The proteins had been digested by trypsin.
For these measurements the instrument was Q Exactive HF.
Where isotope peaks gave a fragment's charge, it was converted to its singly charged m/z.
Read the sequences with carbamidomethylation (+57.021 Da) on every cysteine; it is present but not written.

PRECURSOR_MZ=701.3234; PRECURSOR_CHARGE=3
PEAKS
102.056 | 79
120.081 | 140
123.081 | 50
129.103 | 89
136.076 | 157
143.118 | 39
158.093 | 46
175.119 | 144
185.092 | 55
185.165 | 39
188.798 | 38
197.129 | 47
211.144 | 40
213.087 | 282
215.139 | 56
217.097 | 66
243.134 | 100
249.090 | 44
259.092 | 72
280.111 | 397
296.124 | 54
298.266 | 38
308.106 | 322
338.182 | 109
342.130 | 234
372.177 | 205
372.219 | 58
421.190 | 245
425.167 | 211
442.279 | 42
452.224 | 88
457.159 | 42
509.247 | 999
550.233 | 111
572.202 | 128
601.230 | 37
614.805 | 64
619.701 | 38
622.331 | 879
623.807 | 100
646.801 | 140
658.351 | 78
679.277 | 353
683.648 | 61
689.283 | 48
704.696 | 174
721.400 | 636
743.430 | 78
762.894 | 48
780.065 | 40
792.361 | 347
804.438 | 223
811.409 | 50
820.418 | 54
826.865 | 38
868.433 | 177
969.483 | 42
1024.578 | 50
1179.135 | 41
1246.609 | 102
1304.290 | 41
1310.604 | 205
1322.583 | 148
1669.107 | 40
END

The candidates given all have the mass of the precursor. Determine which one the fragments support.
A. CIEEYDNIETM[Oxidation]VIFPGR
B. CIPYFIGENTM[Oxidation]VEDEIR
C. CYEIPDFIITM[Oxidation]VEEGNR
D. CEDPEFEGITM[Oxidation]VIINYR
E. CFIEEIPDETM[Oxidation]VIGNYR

Which one? E, CFIEEIPDETM[Oxidation]VIGNYR.

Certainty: confident
Peak assignments: y4 at 509.247, y5 at 622.331, y6 at 721.400, a2 at 280.111, b5 at 679.277, b6 at 792.361, b2 at 308.106, int PD at 213.087, b3 at 421.190, int PDE at 342.130, y7-64 at 804.438, int IEE at 372.177, y11 at 1310.604, y7 at 868.433, Y immonium at 136.076, y1 at 175.119, F immonium at 120.081, y11-18^2 at 646.801, b4 at 550.233, y2 at 338.182, y11-64 at 1246.609, int IE at 243.134, y3 at 452.224, E immonium at 102.056, int EE at 259.092, int IE-28 at 215.139, int PD-28 at 185.092, int PDETM[Oxidation]V at 689.283, y1-17 at 158.093, int TM[Oxidation] at 249.090, y8 at 969.483, int IP at 211.144